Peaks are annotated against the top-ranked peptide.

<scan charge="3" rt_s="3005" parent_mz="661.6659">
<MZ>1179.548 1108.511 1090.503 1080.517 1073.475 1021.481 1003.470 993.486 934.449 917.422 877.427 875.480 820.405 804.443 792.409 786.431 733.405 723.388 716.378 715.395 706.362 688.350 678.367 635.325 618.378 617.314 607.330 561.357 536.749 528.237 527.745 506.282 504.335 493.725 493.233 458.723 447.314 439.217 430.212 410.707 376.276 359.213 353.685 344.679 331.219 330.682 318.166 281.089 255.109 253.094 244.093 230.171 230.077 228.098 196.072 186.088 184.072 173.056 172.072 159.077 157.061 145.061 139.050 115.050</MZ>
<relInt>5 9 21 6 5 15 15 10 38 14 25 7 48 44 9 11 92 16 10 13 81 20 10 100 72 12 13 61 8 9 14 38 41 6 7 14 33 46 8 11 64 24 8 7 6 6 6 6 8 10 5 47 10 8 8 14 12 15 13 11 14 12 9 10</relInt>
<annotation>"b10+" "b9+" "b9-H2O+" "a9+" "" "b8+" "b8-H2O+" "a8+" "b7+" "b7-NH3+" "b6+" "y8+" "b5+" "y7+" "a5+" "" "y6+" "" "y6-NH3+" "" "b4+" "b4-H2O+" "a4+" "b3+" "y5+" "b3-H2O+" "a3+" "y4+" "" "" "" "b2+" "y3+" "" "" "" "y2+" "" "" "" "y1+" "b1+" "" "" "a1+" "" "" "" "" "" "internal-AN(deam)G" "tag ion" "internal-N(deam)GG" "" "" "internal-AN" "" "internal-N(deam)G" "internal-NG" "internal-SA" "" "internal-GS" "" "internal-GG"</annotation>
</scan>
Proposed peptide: (tmt)-EFEANGGSSAAN(deam)GGGAK(tmt)
Reliability: 0.99
Other possibilities: none close
Elemental formula: C77[13C]8H133N21[15N]2O31; Monoisotopic mass: 1981.9747 Da; Share of listed intensity explained: 80%; Bonds covered: 16 of 16; From protein: High mobility group protein D (HmgD, Q05783); Protein positions: 69-85; Species: Drosophila melanogaster; Order taken from the database: none

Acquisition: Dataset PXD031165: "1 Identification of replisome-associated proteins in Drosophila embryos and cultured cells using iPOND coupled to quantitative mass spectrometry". The specimen is from Drosophila melanogaster. The sample: extract: iPOND streptavidin pull-down of EdU-labelled nascent chromatin; multiplexed conditions: EdU pulse and thymidine chase replicates. Proteins were subjected to digestion with trypsin. The data were collected using HCD fragmentation.